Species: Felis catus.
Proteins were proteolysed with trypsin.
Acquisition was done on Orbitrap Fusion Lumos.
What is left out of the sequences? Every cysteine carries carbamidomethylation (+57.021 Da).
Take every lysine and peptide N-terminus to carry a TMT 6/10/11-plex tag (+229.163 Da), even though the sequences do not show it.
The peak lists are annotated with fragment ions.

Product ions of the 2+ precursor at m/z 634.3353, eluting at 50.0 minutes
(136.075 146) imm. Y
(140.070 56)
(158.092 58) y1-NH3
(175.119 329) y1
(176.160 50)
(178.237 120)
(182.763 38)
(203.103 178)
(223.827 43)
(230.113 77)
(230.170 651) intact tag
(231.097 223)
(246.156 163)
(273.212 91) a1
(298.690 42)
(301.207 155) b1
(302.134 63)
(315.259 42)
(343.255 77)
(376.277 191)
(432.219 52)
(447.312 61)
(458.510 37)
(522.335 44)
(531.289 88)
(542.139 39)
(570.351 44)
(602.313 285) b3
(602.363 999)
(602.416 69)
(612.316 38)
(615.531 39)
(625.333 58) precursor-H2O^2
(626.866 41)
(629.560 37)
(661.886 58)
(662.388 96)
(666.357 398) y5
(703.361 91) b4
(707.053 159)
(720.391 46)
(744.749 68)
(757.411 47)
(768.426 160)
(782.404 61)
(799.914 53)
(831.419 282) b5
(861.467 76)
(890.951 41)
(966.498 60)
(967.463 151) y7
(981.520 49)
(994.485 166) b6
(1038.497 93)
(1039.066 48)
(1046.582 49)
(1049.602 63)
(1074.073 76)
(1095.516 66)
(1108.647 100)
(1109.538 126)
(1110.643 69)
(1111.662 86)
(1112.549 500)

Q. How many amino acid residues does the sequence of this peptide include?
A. Its length is 8 residues.

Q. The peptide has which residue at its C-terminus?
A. Arginine (R).

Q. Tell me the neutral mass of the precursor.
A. The neutral mass is 1266.656 Da, from (m/z − 1.00728) × 2.

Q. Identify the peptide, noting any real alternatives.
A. AWDTQYVR, firm, 99%

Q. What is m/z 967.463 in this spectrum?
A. What appears at m/z 967.463 is y7, namely the last 7 residues (WDTQYVR), charge 1+.